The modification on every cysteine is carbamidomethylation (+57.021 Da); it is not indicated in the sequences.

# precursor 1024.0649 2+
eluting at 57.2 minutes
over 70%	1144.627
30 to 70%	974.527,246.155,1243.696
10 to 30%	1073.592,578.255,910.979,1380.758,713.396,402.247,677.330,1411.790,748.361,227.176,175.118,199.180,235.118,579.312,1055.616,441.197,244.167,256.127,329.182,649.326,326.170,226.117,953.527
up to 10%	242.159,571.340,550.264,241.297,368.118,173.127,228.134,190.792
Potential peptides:
1. ILPIDDHVAVSIAGLTADAR - 0.90
PTMs: none
Formula: C90H151N25O29
Calculated monoisotopic mass: 2046.1110 Da
Error: +2.1 ppm
Share of listed intensity explained: 62%
Neutral mass: 2046.115 Da
Peak identities: y12+ at 1144.627, b9+ at 974.527, y2+ at 246.155, y13+ at 1243.696, b10+ at 1073.592, internal PIDDH at 578.255, y18++ at 910.979, y14+ at 1380.758, b2+ at 227.176, y1+ at 175.118, a2+ at 199.180, internal PIDD at 441.197, internal SIAG at 329.182, internal PID at 326.170, internal DDH at 368.118

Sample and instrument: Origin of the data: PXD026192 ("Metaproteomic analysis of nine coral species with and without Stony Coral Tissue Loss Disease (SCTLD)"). Sample details: organism: Dichocoenia stokesii; material: coral nubbin (tissue with skeleton). The proteins had been digested by trypsin. Mass spectrometer used: Orbitrap Fusion Lumos.